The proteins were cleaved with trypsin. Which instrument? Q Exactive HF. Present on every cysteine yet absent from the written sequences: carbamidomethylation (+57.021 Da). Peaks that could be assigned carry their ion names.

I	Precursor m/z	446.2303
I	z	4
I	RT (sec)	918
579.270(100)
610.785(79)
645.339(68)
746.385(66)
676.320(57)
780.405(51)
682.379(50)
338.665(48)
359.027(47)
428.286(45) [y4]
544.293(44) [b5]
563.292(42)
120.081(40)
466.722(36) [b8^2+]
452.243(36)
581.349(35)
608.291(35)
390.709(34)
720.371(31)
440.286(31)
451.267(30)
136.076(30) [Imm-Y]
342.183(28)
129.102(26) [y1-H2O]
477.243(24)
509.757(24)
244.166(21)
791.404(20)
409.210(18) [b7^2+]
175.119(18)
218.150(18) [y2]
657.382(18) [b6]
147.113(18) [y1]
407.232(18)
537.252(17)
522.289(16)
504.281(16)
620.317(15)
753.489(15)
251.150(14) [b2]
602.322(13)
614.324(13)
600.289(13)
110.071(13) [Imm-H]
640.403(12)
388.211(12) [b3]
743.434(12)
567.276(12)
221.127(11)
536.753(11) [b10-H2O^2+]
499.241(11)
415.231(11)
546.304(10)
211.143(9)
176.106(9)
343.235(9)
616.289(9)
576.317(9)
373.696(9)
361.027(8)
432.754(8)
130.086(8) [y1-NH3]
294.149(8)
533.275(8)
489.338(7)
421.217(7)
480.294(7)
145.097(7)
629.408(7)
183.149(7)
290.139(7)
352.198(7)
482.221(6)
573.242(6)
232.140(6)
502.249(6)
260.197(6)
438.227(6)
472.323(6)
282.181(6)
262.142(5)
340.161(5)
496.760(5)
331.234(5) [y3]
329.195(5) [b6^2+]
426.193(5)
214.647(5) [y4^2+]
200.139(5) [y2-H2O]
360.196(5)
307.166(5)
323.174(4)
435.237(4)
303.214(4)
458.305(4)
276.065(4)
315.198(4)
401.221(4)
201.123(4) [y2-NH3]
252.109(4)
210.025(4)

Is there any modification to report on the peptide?
No, none.

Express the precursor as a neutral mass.
1780.892 Da, obtained as 4 × (m/z − 1.00728).

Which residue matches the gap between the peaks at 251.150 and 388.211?
The residue mass of histidine (H) is 137.059, which matches the gap of 137.061.

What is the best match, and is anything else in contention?
IHHVGLCDASTYPIAK (confident, 99%)

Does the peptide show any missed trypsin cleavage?
No missed sites.

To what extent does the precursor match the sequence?
Using the theoretical m/z of 446.2305, one obtains an error of -0.5 ppm.

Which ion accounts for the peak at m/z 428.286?
mz=428.286; ion=y4; description=the last 4 residues (PIAK), charge 1+

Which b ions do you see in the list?
b2, b3, b5, b6, b7 and b8.